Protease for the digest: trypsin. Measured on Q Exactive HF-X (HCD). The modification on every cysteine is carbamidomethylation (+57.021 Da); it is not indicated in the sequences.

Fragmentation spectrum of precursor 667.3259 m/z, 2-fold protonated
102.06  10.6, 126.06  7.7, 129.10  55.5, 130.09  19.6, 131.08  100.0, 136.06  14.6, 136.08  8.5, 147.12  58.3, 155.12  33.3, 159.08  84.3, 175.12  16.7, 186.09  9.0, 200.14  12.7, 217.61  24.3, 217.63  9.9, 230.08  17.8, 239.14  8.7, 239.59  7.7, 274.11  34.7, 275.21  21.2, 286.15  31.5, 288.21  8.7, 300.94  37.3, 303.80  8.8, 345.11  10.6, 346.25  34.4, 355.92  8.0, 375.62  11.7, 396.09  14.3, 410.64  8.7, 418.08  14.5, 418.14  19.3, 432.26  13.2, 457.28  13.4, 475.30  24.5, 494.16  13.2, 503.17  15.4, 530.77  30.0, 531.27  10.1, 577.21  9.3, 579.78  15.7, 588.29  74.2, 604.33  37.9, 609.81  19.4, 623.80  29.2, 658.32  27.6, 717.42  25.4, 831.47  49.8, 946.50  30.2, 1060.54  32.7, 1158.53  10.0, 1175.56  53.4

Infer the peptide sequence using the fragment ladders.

The precursor sits at m/z 667.3259 with charge 2+, so the neutral mass is 1332.637 Da.

y series, read from the C-terminus, starting from water plus a proton (19.018):
y1 147.12: +128.10 = K
y2 275.21: +128.09 = K
y3 346.25: +71.04 = A
y4 475.30: +129.05 = E
y5 604.33: +129.03 = E
y6 717.42: +113.09 = L/I
y7 831.47: +114.05 = N
y8 946.50: +115.03 = D
y9 1060.54: +114.04 = N
y10 1175.56: +115.02 = D
End of the y ladder to MH+: 158.08 = a gap that fits A + S, or G + T (order open)

Series: b; read from: N-terminus; start: a proton (1.007):
b2 159.08: +158.07 = a gap that fits A + S, or G + T (order open)
b3 274.11: +115.03 = D
b5 503.17: +229.06 = a gap that fits D + N (order open)

Together the steps give [gap 158.07]DNDNLEEAKK, with each open stretch written as its mass. L stands for leucine or isoleucine, which have the same mass.

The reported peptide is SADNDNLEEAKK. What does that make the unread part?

158.07: SA, 158.069 by calculation
The peptide's calculated mass is 1332.616 Da.

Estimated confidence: 99%
Marked peaks: immonium E (102.06); y1-H2O (129.10); y1-NH3 (130.09); a2 (131.08); y1 (147.12); b2 (159.08); internal AK (200.14); internal DN (230.08); b3 (274.11); y2 (275.21); internal DND (345.11); y3 (346.25); y4-H2O (457.28); y4 (475.30); b5 (503.17); y9²⁺ (530.77); y10-NH3²⁺ (579.78); y10²⁺ (588.29); y5 (604.33); y11²⁺ (623.80); prec-H2O²⁺ (658.32); y6 (717.42); y7 (831.47); y8 (946.50); y9 (1060.54); y10-NH3 (1158.53); y10 (1175.56)